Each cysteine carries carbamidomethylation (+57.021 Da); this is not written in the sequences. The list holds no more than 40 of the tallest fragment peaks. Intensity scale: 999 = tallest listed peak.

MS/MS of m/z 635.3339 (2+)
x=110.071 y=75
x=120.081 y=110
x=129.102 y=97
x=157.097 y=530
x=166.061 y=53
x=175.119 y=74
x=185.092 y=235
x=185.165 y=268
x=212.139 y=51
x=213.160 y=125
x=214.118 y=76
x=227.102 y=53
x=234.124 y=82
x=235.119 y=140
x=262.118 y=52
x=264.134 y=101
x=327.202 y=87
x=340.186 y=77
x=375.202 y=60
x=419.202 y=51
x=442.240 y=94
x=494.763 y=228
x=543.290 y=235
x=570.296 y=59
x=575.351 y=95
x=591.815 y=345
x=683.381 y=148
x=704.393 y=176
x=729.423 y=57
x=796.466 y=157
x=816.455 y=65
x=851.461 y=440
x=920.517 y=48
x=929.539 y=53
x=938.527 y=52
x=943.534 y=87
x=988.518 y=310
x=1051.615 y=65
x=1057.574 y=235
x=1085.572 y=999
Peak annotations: {"1085.572": "y9", "157.097": "a2", "851.461": "y7", "591.815": "y10²⁺", "988.518": "y8", "543.290": "y9²⁺", "185.092": "b2", "494.763": "y8²⁺", "704.393": "y6", "235.119": "int. PH", "120.081": "immonium F", "264.134": "b3-H2O", "575.351": "y5", "110.071": "immonium H", "175.119": "y1", "419.202": "b4"}
Assignment: SPPHFELSSLR
Assignment confidence: 0.99
Modified residues: none
Molecular formula: C57H88N16O17
Precursor error: +1.5 ppm
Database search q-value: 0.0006
From protein: Titin (TTN, Q8WZ42)
Organism: Homo sapiens
Likely interfering peptide: IVNFLLQHSAK/2 at m/z 635.37, with b2 213.160, b3 327.202, y4 442.240, y5 570.296, y6 683.381, y7 796.466, y8 943.534, y9 1057.574

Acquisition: In terms of species, the sample is from Homo sapiens. Experimental condition: material: right atrium biopsy; clinical group: mitral valve regurgitation; fraction: 7. Proteolytic enzyme: trypsin. The spectra come from Q Exactive, and fragmentation was by HCD.